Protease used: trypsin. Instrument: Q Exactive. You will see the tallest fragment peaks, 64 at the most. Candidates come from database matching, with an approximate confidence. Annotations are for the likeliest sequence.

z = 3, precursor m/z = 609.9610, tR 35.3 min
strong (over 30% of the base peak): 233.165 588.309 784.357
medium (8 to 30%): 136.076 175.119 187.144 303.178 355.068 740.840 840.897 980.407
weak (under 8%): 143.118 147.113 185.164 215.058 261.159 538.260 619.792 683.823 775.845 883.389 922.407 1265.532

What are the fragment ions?
175.119: y1 +R
303.178: y2 +Q
588.309: y5 +GVE
538.260: y9(2+)
619.792: y10(2+) +Y
683.823: y11(2+) +Q
740.840: y12(2+) +N
784.357: y13(2+) +S
840.897: y14(2+) +L
261.159: b2 +FL
775.845: y13-NH3(2+)
233.165: a2
136.076: immonium Y

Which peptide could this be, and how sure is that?
#1 FLSNQYSERDGVEQR, probability 99%